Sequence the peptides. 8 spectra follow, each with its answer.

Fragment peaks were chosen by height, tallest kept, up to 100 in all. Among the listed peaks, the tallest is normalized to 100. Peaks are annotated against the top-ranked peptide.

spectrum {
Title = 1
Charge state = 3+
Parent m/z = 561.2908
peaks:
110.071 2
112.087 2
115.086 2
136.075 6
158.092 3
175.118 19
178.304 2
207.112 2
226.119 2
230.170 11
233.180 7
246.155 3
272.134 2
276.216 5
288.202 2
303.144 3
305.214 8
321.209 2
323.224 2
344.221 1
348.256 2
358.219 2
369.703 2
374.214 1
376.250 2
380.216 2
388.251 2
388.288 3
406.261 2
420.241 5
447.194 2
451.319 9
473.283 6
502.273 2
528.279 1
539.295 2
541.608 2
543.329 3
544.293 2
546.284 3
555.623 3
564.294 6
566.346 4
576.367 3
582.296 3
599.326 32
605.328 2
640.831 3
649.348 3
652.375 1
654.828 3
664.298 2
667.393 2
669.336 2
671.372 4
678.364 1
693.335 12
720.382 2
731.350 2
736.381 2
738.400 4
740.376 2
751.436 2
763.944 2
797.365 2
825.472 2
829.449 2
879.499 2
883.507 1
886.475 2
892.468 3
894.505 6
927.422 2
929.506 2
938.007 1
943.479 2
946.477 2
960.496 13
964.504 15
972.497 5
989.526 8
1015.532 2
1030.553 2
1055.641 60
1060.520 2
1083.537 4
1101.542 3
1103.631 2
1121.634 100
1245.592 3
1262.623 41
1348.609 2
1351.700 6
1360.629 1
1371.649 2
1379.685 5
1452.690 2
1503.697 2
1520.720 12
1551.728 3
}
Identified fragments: 175.118 = y1 +R, 374.214 = y3 +AQ, 502.273 = y5 +GA, 599.326 = y6 +P, 989.526 = y9 +AYR, 1262.623 = y12 +GSE, 420.241 = b1 +(tmtpro)-D, 564.294 = b3 +GS, 693.335 = b4 +E, 1083.537 = b7 +AYR, 654.828 = b10^2+ +PGA, 1379.685 = b11 +A, 158.092 = y1-NH3, 582.296 = y6-NH3, 738.400 = y7-NH3, 369.703 = y7-NH3^2+, 972.497 = y9-NH3, 1101.542 = y10-NH3, 1245.592 = y12-NH3, 546.284 = b3-H2O, 1351.700 = a11, 226.119 = int. PGA, 112.087 = imm(R-NH3), 136.075 = imm(Y), 305.214 = cleaved tag
Peptide call: (tmtpro)-DGSEAYRPGAAQR (99%)
Mods: a TMTpro tag on the N-terminus; Precursor mass error: +0.1 ppm; Species: Mus musculus; Observed mass: 1680.851 Da

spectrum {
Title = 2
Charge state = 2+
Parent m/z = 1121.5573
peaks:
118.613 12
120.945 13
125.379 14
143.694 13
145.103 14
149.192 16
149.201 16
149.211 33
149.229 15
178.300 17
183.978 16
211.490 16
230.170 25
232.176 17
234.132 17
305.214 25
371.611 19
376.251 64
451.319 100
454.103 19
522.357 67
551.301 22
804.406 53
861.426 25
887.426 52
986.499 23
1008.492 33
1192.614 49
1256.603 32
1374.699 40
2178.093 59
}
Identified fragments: 451.319 = y1 +K[+304.2071], 522.357 = y2 +A, 887.426 = y5 +C[+45.9877]SE, 986.499 = y6 +V, 1374.699 = y10, 376.251 = b1 +[+304.2071]-A, 1256.603 = b9, 804.406 = b5-CH4SO, 861.426 = b6-CH4SO, 1008.492 = b7-CH4SO, 1192.614 = b9-CH4SO, 305.214 = cleaved tag
Peptide call: [+304.2071]-AM[+15.9949]TEDGFLAVC[+45.9877]SEAK[+304.2071] (90%)
Species: Mus musculus; Observed mass: 2241.100 Da

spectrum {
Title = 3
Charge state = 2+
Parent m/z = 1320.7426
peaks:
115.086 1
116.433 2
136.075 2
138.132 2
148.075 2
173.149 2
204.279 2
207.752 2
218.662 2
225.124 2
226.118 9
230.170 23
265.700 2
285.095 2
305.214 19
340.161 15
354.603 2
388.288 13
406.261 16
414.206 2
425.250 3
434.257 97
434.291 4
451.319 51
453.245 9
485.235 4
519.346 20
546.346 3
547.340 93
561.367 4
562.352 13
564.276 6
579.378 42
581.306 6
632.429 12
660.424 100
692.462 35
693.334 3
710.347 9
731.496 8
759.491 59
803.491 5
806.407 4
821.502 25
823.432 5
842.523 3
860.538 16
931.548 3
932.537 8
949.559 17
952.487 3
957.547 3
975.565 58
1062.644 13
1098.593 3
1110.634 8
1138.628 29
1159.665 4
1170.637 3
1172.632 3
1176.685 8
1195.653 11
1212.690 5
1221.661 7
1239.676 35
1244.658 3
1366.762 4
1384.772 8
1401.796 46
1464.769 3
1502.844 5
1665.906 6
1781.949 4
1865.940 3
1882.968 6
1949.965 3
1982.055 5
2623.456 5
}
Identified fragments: 451.319 = y1 +K(tmtpro), 579.378 = y2 +Q, 692.462 = y3 +L, 821.502 = y4 +E, 949.559 = y5 +Q, 1062.644 = y6 +L, 1176.685 = y7 +N, 1401.796 = y9 +PQ, 1502.844 = y10 +T, 1665.906 = y11 +Y, 434.257 = b1 +(tmtpro)-E, 547.340 = b2 +I, 660.424 = b3 +I, 759.491 = b4 +V, 860.538 = b5 +T, 975.565 = b6 +D, 1138.628 = b7 +Y, 1239.676 = b8 +T, 434.291 = y1-NH3, 561.367 = y2-H2O, 562.352 = y2-NH3, 803.491 = y4-H2O, 931.548 = y5-H2O, 932.537 = y5-NH3, 1159.665 = y7-NH3, 1384.772 = y9-NH3, 842.523 = b5-H2O, 957.547 = b6-H2O, 1221.661 = b8-H2O, 406.261 = a1, 519.346 = a2, 632.429 = a3, 731.496 = a4, 1110.634 = a7, 226.118 = int. PQ, 340.161 = int. PQN, 453.245 = int. PQNL, 485.235 = int. NLQE, 581.306 = int. PQNLQ, 710.347 = int. PQNLQE, 136.075 = imm(Y), 305.214 = cleaved tag
Peptide call: (tmtpro)-EIIVTDYTPQNLQELQK(tmtpro) (99%)
Mods: a TMTpro tag on the N-terminus and a TMTpro tag on K17; Precursor mass error: +1.5 ppm; Species: Mus musculus; Observed mass: 2639.471 Da

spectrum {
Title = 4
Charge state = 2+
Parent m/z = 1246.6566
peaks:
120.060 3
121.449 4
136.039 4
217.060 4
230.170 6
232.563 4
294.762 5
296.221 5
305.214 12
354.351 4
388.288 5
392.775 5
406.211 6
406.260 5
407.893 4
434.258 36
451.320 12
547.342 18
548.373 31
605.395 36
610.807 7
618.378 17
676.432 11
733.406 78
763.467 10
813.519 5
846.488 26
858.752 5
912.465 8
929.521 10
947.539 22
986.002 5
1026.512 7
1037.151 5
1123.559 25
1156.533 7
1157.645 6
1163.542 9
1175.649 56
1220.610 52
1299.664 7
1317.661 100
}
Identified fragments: 451.320 = y1 +K[+304.2071], 548.373 = y2 +P, 605.395 = y3 +G, 676.432 = y4 +A, 763.467 = y5 +S, 912.465 = y6 +C[+45.9877], 1026.512 = y7 +N, 1123.559 = y8 +P, 1220.610 = y9 +P, 610.807 = y9^2+, 1317.661 = y10 +P, 434.258 = b1 +[+304.2071]-E, 547.342 = b2 +L, 618.378 = b3 +A, 733.406 = b4 +D, 846.488 = b5 +I, 947.539 = b6 +T, 1175.649 = b8 +LD, 1299.664 = y10-H2O, 929.521 = b6-H2O, 1157.645 = b8-H2O, 406.260 = a1, 406.211 = int. PPPN, 305.214 = cleaved tag
Peptide call: [+304.2071]-ELADITLDPPPNC[+45.9877]SAGPK[+304.2071] (90%)
Species: Mus musculus; Observed mass: 2491.299 Da

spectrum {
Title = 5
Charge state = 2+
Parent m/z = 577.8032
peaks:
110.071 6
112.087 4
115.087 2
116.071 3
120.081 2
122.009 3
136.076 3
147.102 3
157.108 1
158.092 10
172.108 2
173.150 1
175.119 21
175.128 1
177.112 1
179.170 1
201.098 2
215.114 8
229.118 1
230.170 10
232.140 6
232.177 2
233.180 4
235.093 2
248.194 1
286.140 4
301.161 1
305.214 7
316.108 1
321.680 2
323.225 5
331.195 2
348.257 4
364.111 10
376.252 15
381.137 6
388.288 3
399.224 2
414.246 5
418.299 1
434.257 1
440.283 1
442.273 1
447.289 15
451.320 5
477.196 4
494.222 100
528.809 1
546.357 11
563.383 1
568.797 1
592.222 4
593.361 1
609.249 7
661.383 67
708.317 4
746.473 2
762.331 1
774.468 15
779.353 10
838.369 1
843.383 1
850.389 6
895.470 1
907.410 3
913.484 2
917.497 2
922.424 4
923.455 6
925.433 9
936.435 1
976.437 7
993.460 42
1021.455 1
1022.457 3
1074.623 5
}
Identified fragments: 175.119 = y1 +R, 232.140 = y2 +G, 381.137 = y3 +C[+45.9877], 494.222 = y4 +L, 609.249 = y5 +D, 708.317 = y6 +V, 779.353 = y7 +A, 376.252 = b1 +[+304.2071]-A, 447.289 = b2 +A, 546.357 = b3 +V, 661.383 = b4 +D, 774.468 = b5 +L, 157.108 = y1-H2O, 158.092 = y1-NH3, 215.114 = y2-NH3, 364.111 = y3-NH3, 477.196 = y4-NH3, 592.222 = y5-NH3, 762.331 = y7-NH3, 348.257 = a1, 746.473 = a5, 568.797 = precursor-H2O^2+, 229.118 = int. DL, 286.140 = int. AVD, 399.224 = int. AVDL, 112.087 = imm(R-NH3), 305.214 = cleaved tag
Peptide call: [+304.2071]-AAVDLC[+45.9877]GR (90%)
Species: Mus musculus; Observed mass: 1153.592 Da

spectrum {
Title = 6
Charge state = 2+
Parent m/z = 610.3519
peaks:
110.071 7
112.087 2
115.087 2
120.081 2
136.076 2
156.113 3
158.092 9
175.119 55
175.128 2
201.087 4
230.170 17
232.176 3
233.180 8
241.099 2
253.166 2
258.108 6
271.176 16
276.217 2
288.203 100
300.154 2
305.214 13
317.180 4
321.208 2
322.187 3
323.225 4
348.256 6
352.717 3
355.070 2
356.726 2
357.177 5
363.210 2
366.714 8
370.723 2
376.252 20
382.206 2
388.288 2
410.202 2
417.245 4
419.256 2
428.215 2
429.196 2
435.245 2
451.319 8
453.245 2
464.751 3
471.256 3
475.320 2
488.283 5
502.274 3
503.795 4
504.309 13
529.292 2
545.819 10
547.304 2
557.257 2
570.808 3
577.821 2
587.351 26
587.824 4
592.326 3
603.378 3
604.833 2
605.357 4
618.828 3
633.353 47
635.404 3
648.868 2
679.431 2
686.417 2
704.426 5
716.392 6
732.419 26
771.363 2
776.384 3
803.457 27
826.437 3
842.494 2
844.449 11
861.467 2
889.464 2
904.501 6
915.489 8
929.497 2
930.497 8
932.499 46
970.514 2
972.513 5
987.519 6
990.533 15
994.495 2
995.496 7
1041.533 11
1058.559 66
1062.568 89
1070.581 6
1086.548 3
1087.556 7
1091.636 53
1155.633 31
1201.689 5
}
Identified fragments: 175.119 = y1 +R, 288.203 = y2 +L, 417.245 = y3 +E, 488.283 = y4 +A, 587.351 = y5 +V, 716.392 = y6 +E, 844.449 = y7 +Q, 376.252 = b1 +(tmtpro)-A, 504.309 = b2 +Q, 633.353 = b3 +E, 732.419 = b4 +V, 803.457 = b5 +A, 932.499 = b6 +E, 158.092 = y1-NH3, 271.176 = y2-NH3, 471.256 = y4-NH3, 826.437 = y7-H2O, 348.256 = a1, 605.357 = a3, 704.426 = a4, 904.501 = a6, 201.087 = int. AE, 258.108 = int. QE, 300.154 = int. EVA, 357.177 = int. QEV, 428.215 = int. QEVA, 429.196 = int. EVAE, 112.087 = imm(R-NH3), 305.214 = cleaved tag
Peptide call: (tmtpro)-AQEVAELR (99%)
Mods: a TMTpro tag on the N-terminus; Precursor mass error: -0.0 ppm; Species: Mus musculus; Observed mass: 1218.689 Da

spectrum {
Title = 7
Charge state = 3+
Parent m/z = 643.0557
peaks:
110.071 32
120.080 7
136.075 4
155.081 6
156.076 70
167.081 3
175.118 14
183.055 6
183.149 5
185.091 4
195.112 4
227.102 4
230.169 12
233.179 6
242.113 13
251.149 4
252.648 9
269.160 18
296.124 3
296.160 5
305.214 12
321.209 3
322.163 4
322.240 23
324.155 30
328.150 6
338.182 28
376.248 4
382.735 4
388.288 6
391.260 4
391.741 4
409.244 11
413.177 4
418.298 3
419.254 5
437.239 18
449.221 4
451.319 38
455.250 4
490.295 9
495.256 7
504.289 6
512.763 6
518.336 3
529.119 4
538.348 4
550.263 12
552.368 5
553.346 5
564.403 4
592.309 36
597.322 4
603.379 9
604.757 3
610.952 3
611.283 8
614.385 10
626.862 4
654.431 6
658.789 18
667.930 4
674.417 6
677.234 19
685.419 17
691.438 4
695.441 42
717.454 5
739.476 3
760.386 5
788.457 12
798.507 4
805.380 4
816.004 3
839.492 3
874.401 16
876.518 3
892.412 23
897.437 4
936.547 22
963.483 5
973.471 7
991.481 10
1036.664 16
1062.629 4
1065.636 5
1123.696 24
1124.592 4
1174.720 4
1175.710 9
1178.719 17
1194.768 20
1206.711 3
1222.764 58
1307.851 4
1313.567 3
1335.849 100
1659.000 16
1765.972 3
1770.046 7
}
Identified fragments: 156.076 = y1 +H, 269.160 = y2 +I, 495.256 = y4 +PE, 592.309 = y5 +P, 376.248 = b1 +(tmtpro)-A, 1036.664 = b4 +LK(tmtpro)D, 1123.696 = b5 +S, 1222.764 = b6 +V, 1335.849 = b7 +L, 1659.000 = b10 +PPE, 251.149 = y2-H2O, 553.346 = b5-H2O^2+, 1194.768 = a6, 1307.851 = a7, 324.155 = int. PPE, 437.239 = int. LPPE, 110.071 = imm(H), 305.214 = cleaved tag
Peptide call: (tmtpro)-ALK(tmtpro)DSVLPPEIH (99%)
Mods: a TMTpro tag on the N-terminus and a TMTpro tag on K3; Precursor mass error: +0.9 ppm; Species: Mus musculus; Observed mass: 1926.145 Da

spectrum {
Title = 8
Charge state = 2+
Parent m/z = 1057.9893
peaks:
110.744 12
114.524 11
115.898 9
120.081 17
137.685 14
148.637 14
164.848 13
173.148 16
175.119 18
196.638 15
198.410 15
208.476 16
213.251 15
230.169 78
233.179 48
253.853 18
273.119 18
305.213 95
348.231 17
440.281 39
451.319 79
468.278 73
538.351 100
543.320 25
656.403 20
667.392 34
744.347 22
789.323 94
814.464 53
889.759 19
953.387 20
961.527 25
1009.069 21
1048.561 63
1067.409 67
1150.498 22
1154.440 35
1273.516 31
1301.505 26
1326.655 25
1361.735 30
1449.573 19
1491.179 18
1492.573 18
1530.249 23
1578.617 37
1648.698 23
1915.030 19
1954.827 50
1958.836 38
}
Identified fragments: 451.319 = y1 +K[+304.2071], 538.351 = y2 +S, 667.392 = y3 +E, 814.464 = y4 +F, 961.527 = y5 +F, 1048.561 = y6 +S, 1326.655 = y8 +YD, 468.278 = b1 +[+304.2071]-Y, 789.323 = b4 +C[+45.9877]GD, 1067.409 = b6 +YD, 1154.440 = b7 +S, 1301.505 = b8 +F, 440.281 = a1, 1273.516 = a8, 120.081 = imm(F), 305.213 = cleaved tag
Peptide call: [+304.2071]-YC[+45.9877]GDYDSFFESK[+304.2071] (90%)
Species: Mus musculus; Observed mass: 2113.964 Da

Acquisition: The sample was obtained from Mus musculus. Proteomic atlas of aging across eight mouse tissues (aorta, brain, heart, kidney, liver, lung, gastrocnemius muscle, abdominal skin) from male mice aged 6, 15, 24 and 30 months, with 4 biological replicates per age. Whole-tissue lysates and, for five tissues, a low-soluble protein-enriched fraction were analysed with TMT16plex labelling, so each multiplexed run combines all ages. The peptides come from proteins digested with trypsin. Instrument: Orbitrap Fusion Lumos.